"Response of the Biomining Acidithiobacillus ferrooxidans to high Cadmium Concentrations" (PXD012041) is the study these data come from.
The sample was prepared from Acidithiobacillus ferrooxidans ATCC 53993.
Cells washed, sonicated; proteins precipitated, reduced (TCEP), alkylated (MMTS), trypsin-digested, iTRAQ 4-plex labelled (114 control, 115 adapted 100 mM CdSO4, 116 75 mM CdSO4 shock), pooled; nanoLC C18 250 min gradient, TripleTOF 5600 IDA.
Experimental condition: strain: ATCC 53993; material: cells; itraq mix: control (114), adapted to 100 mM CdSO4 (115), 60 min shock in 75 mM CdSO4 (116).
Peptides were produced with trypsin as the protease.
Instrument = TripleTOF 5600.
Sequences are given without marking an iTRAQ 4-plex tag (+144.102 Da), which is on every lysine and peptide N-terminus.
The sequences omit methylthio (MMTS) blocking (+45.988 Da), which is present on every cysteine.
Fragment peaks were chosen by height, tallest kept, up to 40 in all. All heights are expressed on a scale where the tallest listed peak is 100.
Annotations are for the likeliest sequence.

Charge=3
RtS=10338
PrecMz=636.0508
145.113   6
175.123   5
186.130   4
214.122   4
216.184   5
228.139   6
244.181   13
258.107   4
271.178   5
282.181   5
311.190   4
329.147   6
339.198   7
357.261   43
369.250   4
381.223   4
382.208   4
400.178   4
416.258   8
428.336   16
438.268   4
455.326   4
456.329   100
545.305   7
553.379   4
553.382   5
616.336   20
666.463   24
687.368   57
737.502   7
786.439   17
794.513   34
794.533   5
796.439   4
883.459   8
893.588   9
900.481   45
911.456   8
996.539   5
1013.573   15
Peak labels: [(416.258, "y3 +QIR"), (545.305, "y4 +E"), (616.336, "y5 +A"), (687.368, "y6 +A"), (786.439, "y7 +V"), (900.481, "y8 +N"), (1013.573, "y9 +I"), (244.181, "b1 +V"), (357.261, "b2 +L"), (456.329, "b3 +V"), (553.382, "b4 +P"), (666.463, "b5 +L"), (737.502, "b6 +A"), (794.533, "b7 +G"), (893.588, "b8 +V"), (271.178, "y2-17"), (883.459, "y8-17"), (996.539, "y9-17"), (216.184, "a1"), (428.336, "a3"), (258.107, "int. EQ"), (282.181, "int. PLA"), (329.147, "int. AEQ"), (400.178, "int. AAEQ"), (438.268, "int. PLAGV")]
Rank 1: VLVPLAGVINVAAEQIR
Estimated confidence: almost certain, 99%
Close rivals: n/a
Chemical formula: C84[13C]3H152N23[15N]O23
Precursor error: -11.9 ppm
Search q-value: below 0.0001
Source protein: Valine--tRNA ligase (valS, A0A2W1KKC5)
Protein positions: 862-878
Neutral mass: 1905.131 Da